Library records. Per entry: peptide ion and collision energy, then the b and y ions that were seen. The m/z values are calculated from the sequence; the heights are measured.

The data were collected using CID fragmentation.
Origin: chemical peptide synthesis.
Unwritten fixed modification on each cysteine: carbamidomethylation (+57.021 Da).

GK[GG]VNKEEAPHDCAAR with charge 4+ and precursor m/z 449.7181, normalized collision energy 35
214.462	1	b5^3
246.156	1	y2
276.126	1	y7^3
296.629	4	y5^2
300.167	8	b2
317.193	3	y3
321.190	2	b5^2
342.819	2	y9^3
365.158	21	y6^2
385.711	11	b6^2
399.235	5	b3
402.207	9	b10^3
413.685	24	y7^2
428.531	13	y11^3
440.549	1	b11^3
466.546	23	y12^3
477.224	6	y4
485.751	3	b8^2
493.893	10	b12^3
499.569	100	y13^3
513.278	21	b4
578.246	29	y10^2
580.281	40	y14^3
592.251	10	y5
602.807	5	b10^2
641.373	3	b5
642.294	5	y11^2
699.315	2	y12^2
729.310	1	y6
748.849	2	y13^2
826.362	1	y7

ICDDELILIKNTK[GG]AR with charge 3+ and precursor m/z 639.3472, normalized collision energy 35
246.156	2	y2
274.122	4	b2
389.149	2	b3
416.243	2	y6^2
472.785	3	y7^2
488.294	2	y3
504.176	1	b4
529.327	3	y8^2
585.870	4	y9^2
589.342	3	y4
607.328	2	b10^2
703.385	7	y5
706.933	6	y11^2
746.303	1	b6
764.446	9	y12^2
821.960	100	y13^2
831.480	3	y6
859.387	2	b7
901.975	30	y14^2
944.564	1	y7
972.471	2	b8
1057.648	1	y8

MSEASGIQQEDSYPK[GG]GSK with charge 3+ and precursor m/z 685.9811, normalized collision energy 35
219.080	7	b2
291.166	4	y3
315.682	7	y5^2
348.122	6	b3
397.214	3	y6^2
419.159	8	b4
440.730	5	y7^2
498.243	5	y8^2
506.192	4	b5
533.304	2	y4
562.765	3	y9^2
563.213	4	b6
626.794	9	y10^2
630.357	52	y5
676.297	29	b7
690.823	3	y11^2
747.365	10	y12^2
775.876	59	y13^2
793.420	8	y6
804.356	6	b8
819.392	100	y14^2
854.910	96	y15^2
880.452	12	y7
883.388	5	b15^2
911.899	2	b16^2
919.432	89	y16^2
932.414	4	b9
955.415	2	b17^2
962.948	77	y17^2
995.479	10	y8
1061.457	2	b10
1124.522	6	y9
1176.484	2	b11
1252.580	2	y10
1263.516	2	b12
1380.639	1	y11
1426.579	2	b13

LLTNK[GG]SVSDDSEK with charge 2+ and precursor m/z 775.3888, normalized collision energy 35
276.155	2	y2
328.223	2	b3
363.187	15	y3
386.222	1	b6^2
435.756	2	b7^2
442.266	5	b4
478.214	14	y4
479.272	3	b8^2
554.759	9	y9^2
593.241	12	y5
594.299	7	b10^2
611.781	21	y10^2
637.815	3	b11^2
662.305	100	y11^2
680.273	49	y6
684.404	25	b5
702.336	4	b12^2
718.847	15	y12^2
779.342	2	y7
866.374	58	y8
870.504	21	b7
957.536	4	b8
1072.563	8	b9
1108.512	13	y9
1187.590	8	b10
1222.555	9	y10
1323.602	11	y11
1403.665	7	b12

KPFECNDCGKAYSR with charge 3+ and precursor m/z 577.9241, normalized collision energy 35
175.119	1	y1
187.115	2	b3^2
226.155	5	b2
262.151	3	y2
312.677	2	y5^2
341.188	2	y6^2
373.223	1	b3
388.673	1	b6^2
421.203	60	y7^2
425.214	13	y3
446.187	2	b7^2
478.716	4	y8^2
496.251	25	y4
502.266	5	b4
526.202	2	b8^2
535.738	54	y9^2
554.713	3	b9^2
615.753	13	y10^2
618.760	2	b10^2
624.346	5	y5
654.279	4	b11^2
662.297	1	b5
680.274	25	y11^2
681.368	15	y6
735.811	4	b12^2
753.809	42	y12^2
776.340	2	b6
779.327	2	b13^2
802.335	100	y13^2
841.398	5	y7
891.367	22	b7
956.425	1	y8
1051.397	3	b8
1108.419	3	b9

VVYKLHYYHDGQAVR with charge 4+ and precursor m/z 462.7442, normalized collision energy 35
199.144	4	b2
345.224	2	y3
440.224	2	b10^3
453.558	2	y11^3
473.283	1	y4
496.257	2	y12^3
501.917	2	b12^3
530.305	2	y5
550.611	100	y13^3
554.762	3	y9^2
583.634	8	y14^3
603.386	1	b5
623.292	1	y10^2
679.834	4	y11^2

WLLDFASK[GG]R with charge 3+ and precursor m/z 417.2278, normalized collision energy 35
175.119	3	y1
209.132	1	y2^2
252.648	17	y3^2
288.167	11	y4^2
300.171	17	b2
361.701	39	y5^2
419.214	1	y6^2
475.756	100	y7^2
504.289	54	y3
528.282	10	b4
532.298	20	y8^2
575.326	10	y4
675.350	15	b5
722.394	3	y5
746.387	2	b6
837.421	2	y6

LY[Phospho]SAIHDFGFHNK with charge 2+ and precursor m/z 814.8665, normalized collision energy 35
261.156	4	y2
357.121	9	b2
375.190	2	y6^2
383.170	3	b6^2
398.215	3	y3
440.684	4	b7^2
444.153	4	b3
501.233	5	y8^2
514.218	3	b8^2
515.190	14	b4
542.729	1	b9^2
545.283	3	y4
557.775	2	y9^2
593.294	4	y10^2
602.305	10	y5
616.263	2	b10^2
628.274	18	b5
636.810	10	y11^2
684.792	11	b11^2
741.814	22	b12^2
749.373	33	y6
758.324	20	y12^2
765.333	100	b6
864.400	16	y7
880.360	28	b7
1001.459	31	y8
1027.428	12	b8
1084.450	3	b9
1114.543	7	y9
1185.580	5	y10
1231.518	10	b10
1272.612	7	y11
1368.577	10	b11
1482.620	5	b12

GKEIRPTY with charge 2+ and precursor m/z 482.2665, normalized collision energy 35
182.081	9	y1
186.124	30	b2
214.629	2	b4^2
283.129	2	y2
292.679	2	b5^2
315.166	16	b3
341.206	1	b6^2
380.182	15	y3
391.730	17	b7^2
428.250	9	b4
453.756	25	y7^2
536.283	23	y4
584.352	18	b5
649.367	51	y5
778.409	100	y6
782.452	6	b7

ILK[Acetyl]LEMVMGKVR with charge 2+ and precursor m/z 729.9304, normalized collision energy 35
227.175	3	b2
274.187	6	y2
345.210	1	y6^2
397.281	48	b3
402.282	6	y3
459.304	31	y4
475.252	1	y8^2
510.365	7	b4
529.293	1	b9^2
531.794	2	y9^2
590.344	35	y5
593.340	2	b10^2
616.846	100	y10^2
639.408	9	b5
642.875	3	b11^2
673.388	38	y11^2
689.413	26	y6
770.448	6	b6
820.453	41	y7
869.516	11	b7
949.496	59	y8
1000.557	6	b8
1057.578	4	b9
1062.580	64	y9
1185.673	2	b10
1232.685	16	y10
1284.742	10	b11